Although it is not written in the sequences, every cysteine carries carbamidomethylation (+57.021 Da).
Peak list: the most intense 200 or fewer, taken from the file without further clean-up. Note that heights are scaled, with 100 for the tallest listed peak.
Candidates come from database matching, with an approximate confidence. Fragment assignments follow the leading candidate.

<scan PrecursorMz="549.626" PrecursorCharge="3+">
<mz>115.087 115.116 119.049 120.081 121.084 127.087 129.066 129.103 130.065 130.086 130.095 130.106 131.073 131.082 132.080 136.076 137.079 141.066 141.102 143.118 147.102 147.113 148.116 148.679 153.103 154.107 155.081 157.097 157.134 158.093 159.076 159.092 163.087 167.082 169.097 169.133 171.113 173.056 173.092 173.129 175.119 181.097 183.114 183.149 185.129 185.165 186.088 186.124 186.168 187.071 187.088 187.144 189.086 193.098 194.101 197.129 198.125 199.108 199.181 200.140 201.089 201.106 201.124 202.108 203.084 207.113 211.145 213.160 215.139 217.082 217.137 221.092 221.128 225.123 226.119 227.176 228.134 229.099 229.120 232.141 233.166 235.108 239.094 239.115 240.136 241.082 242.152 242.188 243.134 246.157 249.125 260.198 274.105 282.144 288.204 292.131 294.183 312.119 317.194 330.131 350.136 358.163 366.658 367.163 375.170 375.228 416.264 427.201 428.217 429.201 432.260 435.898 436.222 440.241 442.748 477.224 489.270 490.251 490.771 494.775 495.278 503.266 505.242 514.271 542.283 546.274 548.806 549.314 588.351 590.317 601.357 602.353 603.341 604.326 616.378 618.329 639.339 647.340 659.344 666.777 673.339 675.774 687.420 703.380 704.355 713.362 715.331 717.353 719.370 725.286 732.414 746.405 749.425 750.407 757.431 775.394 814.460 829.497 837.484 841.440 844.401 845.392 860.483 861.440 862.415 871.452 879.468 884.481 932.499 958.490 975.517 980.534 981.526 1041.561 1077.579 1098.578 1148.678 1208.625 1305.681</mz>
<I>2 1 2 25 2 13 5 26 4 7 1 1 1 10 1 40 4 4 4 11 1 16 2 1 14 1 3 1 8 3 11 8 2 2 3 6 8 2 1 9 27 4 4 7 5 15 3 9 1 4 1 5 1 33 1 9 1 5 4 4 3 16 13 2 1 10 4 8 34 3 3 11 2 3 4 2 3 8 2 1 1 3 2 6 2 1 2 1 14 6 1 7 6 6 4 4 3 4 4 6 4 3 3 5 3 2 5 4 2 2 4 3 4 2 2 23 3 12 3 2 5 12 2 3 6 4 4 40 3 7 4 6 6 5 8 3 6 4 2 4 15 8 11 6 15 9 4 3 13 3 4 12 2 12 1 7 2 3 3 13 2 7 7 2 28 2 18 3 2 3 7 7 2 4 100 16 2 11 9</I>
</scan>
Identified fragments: y1 at 147.11, y5 at 503.27, y7 at 732.41, y8 at 879.47, y8 2+ at 440.24, y9 at 980.53, y9 2+ at 490.77, y10 at 1077.58, y11 at 1208.63, y12 at 1305.68, y12 3+ at 435.90, b2 at 243.13, y1-H2O at 129.10, y1-NH3 at 130.09, y14-H2O 2+ at 750.41, b2-H2O at 225.12, a2 at 215.14, int(PAG) at 226.12, int(PMPT) at 427.20, imm(F) at 120.08, imm(F) isotope at 121.08, y1 isotope at 148.12
Candidate peptides:
#1 EIVPMPTFTKPAGMK (very strong)
Modifications: none | Chemical formula: C75H123N17O20S2 | Neutral mass: 1645.856 Da

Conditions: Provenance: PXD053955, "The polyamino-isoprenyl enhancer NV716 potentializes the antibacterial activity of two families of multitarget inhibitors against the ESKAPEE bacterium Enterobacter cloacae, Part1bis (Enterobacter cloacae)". The sample was prepared from Enterobacter cloacae. The sample: strain: ATCC 23355; material: cell lysate; extract: streptavidin enrichment of click-labelled proteins. Proteolytic enzyme: trypsin. Which instrument? Q Exactive Plus. These are deconvoluted peaks, so an ion of higher charge, the precursor included, can appear at its 1+ m/z.